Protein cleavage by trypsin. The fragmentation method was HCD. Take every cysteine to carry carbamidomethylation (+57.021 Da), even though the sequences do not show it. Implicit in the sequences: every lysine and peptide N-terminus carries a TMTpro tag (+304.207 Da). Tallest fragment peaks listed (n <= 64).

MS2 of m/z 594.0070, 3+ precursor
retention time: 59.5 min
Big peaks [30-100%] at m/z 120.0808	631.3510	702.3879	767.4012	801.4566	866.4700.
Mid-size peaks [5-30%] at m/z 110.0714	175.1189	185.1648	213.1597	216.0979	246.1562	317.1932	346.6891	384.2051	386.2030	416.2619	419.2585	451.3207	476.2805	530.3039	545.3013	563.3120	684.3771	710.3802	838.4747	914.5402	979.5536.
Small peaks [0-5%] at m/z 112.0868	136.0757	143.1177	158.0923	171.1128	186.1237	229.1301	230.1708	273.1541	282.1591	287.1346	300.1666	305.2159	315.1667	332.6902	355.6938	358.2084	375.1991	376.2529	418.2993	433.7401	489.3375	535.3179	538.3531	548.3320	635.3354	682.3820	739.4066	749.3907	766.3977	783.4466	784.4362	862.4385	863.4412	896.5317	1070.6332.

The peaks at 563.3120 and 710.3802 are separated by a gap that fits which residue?
They sit 147.0682 apart, and that matches phenylalanine (F) (residue mass 147.0684).

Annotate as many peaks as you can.
y1 +R at 175.1189; y2 +A at 246.1562; y3 +A at 317.1932; y4 +V at 416.2619; y5 +N at 530.3039; y6 +T at 631.3510; y7 +A at 702.3879; y8 +V at 801.4566; y9 +L at 914.5402; y11 +GV at 1070.6332; b1 +N at 419.2585; b2 +G at 476.2805; b3 +S at 563.3120; b4 +F at 710.3802; b5 +G at 767.4012; b6 +V at 866.4700; b7 +L at 979.5536; y1-NH3 at 158.0923; y2-NH3 at 229.1301; y3-NH3 at 300.1666; y7-H2O at 684.3771; y8-H2O at 783.4466; y8-NH3 at 784.4362; y9-H2O at 896.5317; b3-H2O at 545.3013; b5-H2O at 749.3907; a3 at 535.3179; a4 at 682.3820; a5 at 739.4066; a6 at 838.4747; internal-VA-CO at 143.1177; internal-VA at 171.1128; internal-VL-CO at 185.1648; internal-VL at 213.1597; internal-TN at 216.0979; internal-ATN at 287.1346; internal-TNV at 315.1667; internal-VATN at 386.2030; imm R-NH3 at 112.0868; imm F at 120.0808; tag ion at 305.2159

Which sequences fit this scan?
NGSFGVLVATNVAAR (confidence 0.99)

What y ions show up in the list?
y1, y2, y3, y4, y5, y6, y7, y8, y9 and y11.

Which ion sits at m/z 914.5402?
m/z 914.5402 is assigned as y9, that is, the last 9 residues (LVATNVAAR), charge 1+.